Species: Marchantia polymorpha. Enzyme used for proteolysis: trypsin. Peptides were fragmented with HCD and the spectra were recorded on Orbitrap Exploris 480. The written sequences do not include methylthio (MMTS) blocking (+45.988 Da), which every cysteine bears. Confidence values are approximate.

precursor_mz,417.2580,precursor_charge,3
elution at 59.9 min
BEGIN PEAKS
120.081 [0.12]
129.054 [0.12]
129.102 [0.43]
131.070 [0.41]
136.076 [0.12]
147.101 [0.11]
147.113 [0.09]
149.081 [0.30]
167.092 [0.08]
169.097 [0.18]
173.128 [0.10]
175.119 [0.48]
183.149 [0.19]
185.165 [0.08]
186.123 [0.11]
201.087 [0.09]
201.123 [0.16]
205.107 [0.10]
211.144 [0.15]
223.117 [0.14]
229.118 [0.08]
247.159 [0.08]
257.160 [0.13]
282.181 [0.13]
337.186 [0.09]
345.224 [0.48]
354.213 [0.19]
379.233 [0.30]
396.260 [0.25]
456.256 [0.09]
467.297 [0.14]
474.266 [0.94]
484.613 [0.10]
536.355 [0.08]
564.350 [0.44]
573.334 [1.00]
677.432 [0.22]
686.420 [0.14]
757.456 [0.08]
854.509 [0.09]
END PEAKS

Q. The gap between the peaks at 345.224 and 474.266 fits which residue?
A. The interval measures 129.042 and matches glutamate (E), residue mass 129.043.

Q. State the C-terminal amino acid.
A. That is arginine (R).

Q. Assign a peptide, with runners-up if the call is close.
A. GKPLPAIVEAVR (confidence 0.99)

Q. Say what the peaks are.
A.
m/z 175.119: y1
m/z 345.224: y3
m/z 474.266: y4
m/z 573.334: y5
m/z 686.420: y6
m/z 757.456: y7
m/z 379.233: y7^2
m/z 854.509: y8
m/z 186.123: b2
m/z 396.260: b4
m/z 247.159: b5^2
m/z 564.350: b6
m/z 677.432: b7
m/z 257.160: y2-NH3
m/z 456.256: y4-H2O
m/z 169.097: b2-NH3
m/z 536.355: a6
m/z 183.149: int. PL-CO
m/z 201.087: int. EA
m/z 201.123: int. VE-CO
m/z 211.144: int. PL
m/z 229.118: int. VE
m/z 282.181: int. LPA

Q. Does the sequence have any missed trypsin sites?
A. None present.

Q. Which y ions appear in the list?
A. y1, y3, y4, y5, y6, y7 and y8.

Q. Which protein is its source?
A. Ribonuclease (AXG93_1027s1120, A0A176W327), residues 178 to 189.